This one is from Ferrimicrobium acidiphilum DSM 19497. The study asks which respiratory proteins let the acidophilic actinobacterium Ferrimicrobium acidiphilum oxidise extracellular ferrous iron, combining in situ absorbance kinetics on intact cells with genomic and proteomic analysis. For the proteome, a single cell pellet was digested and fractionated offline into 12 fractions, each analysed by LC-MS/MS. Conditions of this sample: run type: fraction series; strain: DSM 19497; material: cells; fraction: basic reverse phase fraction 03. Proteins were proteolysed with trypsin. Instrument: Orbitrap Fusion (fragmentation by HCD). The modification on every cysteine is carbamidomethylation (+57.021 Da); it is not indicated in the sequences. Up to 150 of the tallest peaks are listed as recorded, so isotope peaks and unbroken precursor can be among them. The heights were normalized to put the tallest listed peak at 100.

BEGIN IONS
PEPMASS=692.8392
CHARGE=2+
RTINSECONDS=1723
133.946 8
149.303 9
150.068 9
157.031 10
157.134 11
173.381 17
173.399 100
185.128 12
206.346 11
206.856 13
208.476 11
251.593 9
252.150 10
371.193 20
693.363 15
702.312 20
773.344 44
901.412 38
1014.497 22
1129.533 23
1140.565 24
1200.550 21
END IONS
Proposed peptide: ALADLQADARDPE, probability 99%
Molecular formula: C57H93N17O23
Precursor error: +0.6 ppm
Source protein: Methylmalonyl-CoA mutase large subunit (mutB, A0A0D8FW88)
Location: 504-516
Protein's organism: Ferrimicrobium acidiphilum
Precursor neutral mass: 1383.664 Da
Termini: one end was not made by the enzyme
Order not fixed by the main ion series: A1-L2, D8-D11, P12-E13
Peak assignments: a2+ (157.134); b2+ (185.128); b4+ (371.193); y6+ (702.312); y7+ (773.344); y8+ (901.412); y9+ (1014.497); y10+ (1129.533); b11+ (1140.565); y11+ (1200.550)